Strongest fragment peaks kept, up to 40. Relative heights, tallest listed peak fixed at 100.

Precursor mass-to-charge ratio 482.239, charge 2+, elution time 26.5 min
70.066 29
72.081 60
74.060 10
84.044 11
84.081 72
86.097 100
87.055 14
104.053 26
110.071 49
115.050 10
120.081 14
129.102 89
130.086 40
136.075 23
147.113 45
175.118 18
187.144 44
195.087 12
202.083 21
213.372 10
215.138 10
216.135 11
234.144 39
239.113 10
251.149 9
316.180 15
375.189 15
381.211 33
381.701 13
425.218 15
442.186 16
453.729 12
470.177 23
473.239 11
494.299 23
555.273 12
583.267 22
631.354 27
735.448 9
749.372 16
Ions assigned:
| m/z | ion |
|---|---|
| 147.113 | y1 +K |
| 234.144 | y2 +S |
| 381.211 | y3 +F |
| 494.299 | y4 +I |
| 631.354 | y5 +H |
| 316.180 | y5++ |
| 381.701 | y6++ +M |
| 425.218 | y7++ +S |
| 453.729 | y8++ +G |
| 115.050 | b2 +GG |
| 202.083 | b3 +S |
| 470.177 | b5 +MH |
| 583.267 | b6 +I |
| 129.102 | y1-H2O |
| 130.086 | y1-NH3 |
| 216.135 | y2-H2O |
| 87.055 | a2 |
| 442.186 | a5 |
| 555.273 | a6 |
| 473.239 | precursor-H2O++ |
| 251.149 | int HI |
| 84.081 | imm. K-NH3 |
| 86.097 | imm. L/I |
| 104.053 | imm. M |
| 110.071 | imm. H |
| 120.081 | imm. F |
Likeliest peptide: GGSMHIFSK [99%]
Specificity: one end was not made by the enzyme; Residues the ladder does not order: none

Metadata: The sample under study is from Maribacter sp. MAR_2009_72. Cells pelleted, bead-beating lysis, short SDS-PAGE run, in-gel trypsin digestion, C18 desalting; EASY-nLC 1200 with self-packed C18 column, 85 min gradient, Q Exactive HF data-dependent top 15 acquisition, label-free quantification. Recorded for this sample: strain: MAR_2009_72 (DSM 29384); material: cells; medium: HaHa_100V with 0.3 g/L casamino acids; treatment: galactose; dose: 2 g/L; time: harvest at OD600 0.25. Enzyme used for proteolysis: trypsin. The measurements used Q Exactive HF as the mass spectrometer and HCD for fragmentation.